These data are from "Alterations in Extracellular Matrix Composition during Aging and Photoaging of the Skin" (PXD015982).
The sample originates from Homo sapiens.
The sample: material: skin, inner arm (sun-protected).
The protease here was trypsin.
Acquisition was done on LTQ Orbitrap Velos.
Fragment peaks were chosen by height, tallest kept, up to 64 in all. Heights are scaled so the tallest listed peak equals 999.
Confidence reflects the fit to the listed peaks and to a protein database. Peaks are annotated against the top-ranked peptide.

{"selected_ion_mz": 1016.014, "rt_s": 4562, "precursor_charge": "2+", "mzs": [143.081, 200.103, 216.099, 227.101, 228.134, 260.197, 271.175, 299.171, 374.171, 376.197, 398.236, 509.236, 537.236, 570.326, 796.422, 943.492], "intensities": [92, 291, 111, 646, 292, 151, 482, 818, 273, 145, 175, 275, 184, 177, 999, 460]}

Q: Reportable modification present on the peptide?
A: Yes. On the peptide: carbamylation on the N-terminus.

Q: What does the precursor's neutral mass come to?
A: Computed: 2030.013 Da. Method: (m/z − 1.00728) × 2.

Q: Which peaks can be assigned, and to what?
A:
m/z 260.197: y2 +LK
m/z 570.326: y4 +FY
m/z 796.422: y6 +PE
m/z 943.492: y7 +F
m/z 143.081: b1 +[+43.0058]-V
m/z 200.103: b2 +G
m/z 299.171: b3 +V
m/z 398.236: b4 +V
m/z 271.175: a3
m/z 227.101: internal PE
m/z 228.134: internal VQ
m/z 374.171: internal FPE
m/z 537.236: internal PEFY

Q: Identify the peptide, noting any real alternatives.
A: [+43.0058]-VGVVQFSNDVFPEFYLK (90%)

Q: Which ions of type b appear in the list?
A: b1, b2, b3 and b4.

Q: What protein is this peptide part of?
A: Collagen alpha-3(VI) chain (COL6A3, P12111), residues 1475 to 1491.